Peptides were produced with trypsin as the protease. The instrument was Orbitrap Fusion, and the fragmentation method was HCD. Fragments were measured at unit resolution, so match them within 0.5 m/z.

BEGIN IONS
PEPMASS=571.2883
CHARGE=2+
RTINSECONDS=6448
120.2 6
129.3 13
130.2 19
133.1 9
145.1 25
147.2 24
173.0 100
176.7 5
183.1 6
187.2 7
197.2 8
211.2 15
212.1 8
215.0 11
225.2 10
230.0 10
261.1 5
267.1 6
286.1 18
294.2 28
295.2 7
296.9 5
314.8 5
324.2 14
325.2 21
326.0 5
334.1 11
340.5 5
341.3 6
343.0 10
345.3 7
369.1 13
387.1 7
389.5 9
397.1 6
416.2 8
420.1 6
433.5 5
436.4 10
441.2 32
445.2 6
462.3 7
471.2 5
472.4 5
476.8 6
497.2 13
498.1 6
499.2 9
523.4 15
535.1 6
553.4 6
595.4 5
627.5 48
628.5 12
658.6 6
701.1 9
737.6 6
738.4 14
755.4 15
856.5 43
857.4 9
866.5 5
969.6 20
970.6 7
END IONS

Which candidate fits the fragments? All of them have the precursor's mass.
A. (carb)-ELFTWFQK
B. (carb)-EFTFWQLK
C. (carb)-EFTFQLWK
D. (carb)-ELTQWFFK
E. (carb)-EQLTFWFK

D ((carb)-ELTQWFFK).

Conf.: fairly high
Interpreted peaks: imm(F) = 120.2, a1 = 145.1, y1 = 147.2, b1 = 173.0, b2 = 286.1, y2 = 294.2, b3-18 = 369.1, b3 = 387.1, y3 = 441.2, b4-18 = 497.2, y4 = 627.5, y4 iso1 = 628.5, y5-17 = 738.4, y5 = 755.4, y6 = 856.5, y6 iso1 = 857.4, y7 = 969.6, y7 iso1 = 970.6